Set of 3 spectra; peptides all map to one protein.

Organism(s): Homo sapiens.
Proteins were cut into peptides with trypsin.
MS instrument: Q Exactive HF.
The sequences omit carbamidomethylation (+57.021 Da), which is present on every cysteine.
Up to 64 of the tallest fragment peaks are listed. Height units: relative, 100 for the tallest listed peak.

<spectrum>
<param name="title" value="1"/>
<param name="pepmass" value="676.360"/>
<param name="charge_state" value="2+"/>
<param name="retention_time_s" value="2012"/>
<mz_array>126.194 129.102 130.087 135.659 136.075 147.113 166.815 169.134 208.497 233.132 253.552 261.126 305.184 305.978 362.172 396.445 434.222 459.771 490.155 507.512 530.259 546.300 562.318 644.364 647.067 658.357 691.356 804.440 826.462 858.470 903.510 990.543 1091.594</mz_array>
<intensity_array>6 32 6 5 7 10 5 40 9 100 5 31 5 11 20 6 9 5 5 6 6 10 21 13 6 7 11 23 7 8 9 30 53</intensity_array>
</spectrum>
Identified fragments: 147.11 -> y1, 305.18 -> y3, 434.22 -> y4, 562.32 -> y5, 691.36 -> y6, 804.44 -> y7, 903.51 -> y8, 990.54 -> y9, 1091.59 -> y10, 546.30 -> y10^2+, 261.13 -> b2, 362.17 -> b3, 129.10 -> y1-H2O, 130.09 -> y1-NH3, 530.26 -> b5-H2O, 233.13 -> a2, 644.36 -> prec-CH4SO^2+
First choice: M[Oxidation]ITSVLEKEASK (confidence 99%)

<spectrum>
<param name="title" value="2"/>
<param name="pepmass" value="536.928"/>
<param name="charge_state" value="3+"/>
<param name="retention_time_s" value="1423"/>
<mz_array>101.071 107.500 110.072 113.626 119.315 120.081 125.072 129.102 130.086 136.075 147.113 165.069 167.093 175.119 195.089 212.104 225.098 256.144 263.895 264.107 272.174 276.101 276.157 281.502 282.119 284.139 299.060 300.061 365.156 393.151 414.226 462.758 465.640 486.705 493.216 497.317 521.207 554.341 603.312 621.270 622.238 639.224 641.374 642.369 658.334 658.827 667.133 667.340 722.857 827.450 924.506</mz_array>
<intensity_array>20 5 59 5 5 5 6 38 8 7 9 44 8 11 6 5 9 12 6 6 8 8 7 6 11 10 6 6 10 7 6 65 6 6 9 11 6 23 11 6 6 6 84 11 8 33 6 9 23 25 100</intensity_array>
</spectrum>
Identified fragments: 175.12 -> y1, 272.17 -> y2, 497.32 -> y4, 554.34 -> y5, 641.37 -> y6, 827.45 -> y7, 414.23 -> y7^2+, 924.51 -> y8, 462.76 -> y8^2+, 603.31 -> y11^2+, 667.34 -> y12^2+, 276.10 -> b2, 658.33 -> y12-H2O^2+, 658.83 -> y12-NH3^2+, 722.86 -> y13-NH3^2+, 212.10 -> b2-CH4SO, 167.09 -> internal GH-CO, 195.09 -> internal GH, 256.14 -> internal PW-CO, 282.12 -> internal SGH, 284.14 -> internal PW, 101.07 -> immonium Q, 110.07 -> immonium H
First choice: M[Oxidation]QQSGHPWSGPKPR (confidence 99%)

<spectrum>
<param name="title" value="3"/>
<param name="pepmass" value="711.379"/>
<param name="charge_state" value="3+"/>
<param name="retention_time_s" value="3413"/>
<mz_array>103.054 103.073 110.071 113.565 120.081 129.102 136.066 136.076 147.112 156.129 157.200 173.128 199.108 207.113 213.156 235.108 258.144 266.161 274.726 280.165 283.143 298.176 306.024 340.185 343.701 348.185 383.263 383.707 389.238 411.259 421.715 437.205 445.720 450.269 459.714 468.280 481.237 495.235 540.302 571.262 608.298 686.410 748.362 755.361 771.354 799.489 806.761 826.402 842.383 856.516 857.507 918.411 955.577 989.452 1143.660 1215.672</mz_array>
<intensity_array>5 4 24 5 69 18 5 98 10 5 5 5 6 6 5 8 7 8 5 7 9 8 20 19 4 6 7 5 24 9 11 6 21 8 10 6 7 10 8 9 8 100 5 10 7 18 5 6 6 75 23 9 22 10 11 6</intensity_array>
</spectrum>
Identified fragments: 147.11 -> y1, 389.24 -> y3, 686.41 -> y6, 343.70 -> y6^2+, 799.49 -> y7, 856.52 -> y8, 955.58 -> y9, 1143.66 -> y11, 266.16 -> b2, 608.30 -> b6, 755.36 -> b7, 459.71 -> b8^2+, 989.45 -> b9, 495.24 -> b9^2+, 129.10 -> y1-H2O, 258.14 -> y2-H2O, 199.11 -> internal PT, 207.11 -> internal YA-CO, 235.11 -> internal YA, 280.17 -> internal PTV-H2O, 298.18 -> internal PTV, 411.26 -> internal LPTV, 540.30 -> internal PTVLE, 110.07 -> immonium H, 120.08 -> immonium F, 136.08 -> immonium Y
First choice: HKGGPMFYASTVGLPTVLEK (confidence 99%)

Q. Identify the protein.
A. Peroxisomal bifunctional enzyme (EHHADH, Q08426).

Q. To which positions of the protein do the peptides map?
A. MITSVLEKEASK (339-350), MQQSGHPWSGPKPR (351-364), HKGGPMFYASTVGLPTVLEK (659-678).

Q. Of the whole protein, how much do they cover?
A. They cover 46 of 723 residues (6%).